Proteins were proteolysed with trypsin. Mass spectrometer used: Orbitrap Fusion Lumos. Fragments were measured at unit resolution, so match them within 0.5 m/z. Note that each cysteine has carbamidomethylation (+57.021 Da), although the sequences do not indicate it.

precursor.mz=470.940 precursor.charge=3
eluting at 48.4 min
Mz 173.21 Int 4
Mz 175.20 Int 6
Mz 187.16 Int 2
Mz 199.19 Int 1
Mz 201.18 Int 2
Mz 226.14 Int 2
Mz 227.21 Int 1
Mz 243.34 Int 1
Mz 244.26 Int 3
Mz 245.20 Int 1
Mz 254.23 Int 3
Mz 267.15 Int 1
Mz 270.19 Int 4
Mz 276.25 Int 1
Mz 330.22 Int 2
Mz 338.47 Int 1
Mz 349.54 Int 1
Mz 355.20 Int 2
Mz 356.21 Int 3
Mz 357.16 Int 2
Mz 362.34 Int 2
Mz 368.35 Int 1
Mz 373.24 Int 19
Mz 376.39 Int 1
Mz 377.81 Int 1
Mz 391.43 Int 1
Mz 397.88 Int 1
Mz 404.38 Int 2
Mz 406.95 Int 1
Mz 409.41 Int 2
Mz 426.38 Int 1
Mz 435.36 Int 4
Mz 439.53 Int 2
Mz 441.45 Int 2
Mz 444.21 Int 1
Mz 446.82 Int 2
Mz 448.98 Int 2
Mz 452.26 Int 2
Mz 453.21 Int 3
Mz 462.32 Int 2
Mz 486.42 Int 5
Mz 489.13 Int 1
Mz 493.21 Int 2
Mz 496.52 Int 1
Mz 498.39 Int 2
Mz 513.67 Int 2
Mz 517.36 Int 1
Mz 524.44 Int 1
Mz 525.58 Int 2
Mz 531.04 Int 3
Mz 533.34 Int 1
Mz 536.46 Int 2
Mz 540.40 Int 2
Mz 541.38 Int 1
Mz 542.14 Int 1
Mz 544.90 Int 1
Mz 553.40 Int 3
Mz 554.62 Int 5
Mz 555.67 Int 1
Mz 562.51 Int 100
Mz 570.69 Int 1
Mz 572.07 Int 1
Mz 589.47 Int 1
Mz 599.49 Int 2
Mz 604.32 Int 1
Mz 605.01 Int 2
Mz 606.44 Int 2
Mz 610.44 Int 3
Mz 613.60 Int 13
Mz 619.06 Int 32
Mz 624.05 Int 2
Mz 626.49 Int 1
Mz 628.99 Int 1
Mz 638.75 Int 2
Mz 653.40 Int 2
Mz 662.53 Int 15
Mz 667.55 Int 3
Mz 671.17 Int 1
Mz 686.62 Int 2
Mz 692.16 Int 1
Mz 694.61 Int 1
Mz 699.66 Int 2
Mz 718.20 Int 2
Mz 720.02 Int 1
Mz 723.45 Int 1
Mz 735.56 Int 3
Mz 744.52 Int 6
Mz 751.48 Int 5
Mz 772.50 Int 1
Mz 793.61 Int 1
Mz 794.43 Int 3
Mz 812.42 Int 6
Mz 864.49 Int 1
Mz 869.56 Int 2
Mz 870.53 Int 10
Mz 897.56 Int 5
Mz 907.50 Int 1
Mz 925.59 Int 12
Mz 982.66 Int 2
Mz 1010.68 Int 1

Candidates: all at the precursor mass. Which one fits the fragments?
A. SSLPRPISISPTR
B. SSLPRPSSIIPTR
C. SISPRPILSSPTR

The answer is B, SSLPRPSSIIPTR. Series b and y, matched ions: 15 for A, 19 for B and 17 for C.

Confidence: 0.99
Explained peaks: 373.24 [y3] | 486.42 [y4] | 686.62 [y6] | 870.53 [y8] | 562.51 [y10++] | 662.53 [y12++] | 812.42 [b8] | 925.59 [b9] | 553.40 [y10-H2O++] | 653.40 [y12-H2O++] | 270.19 [b3-H2O] | 619.06 [y11++ or b12++]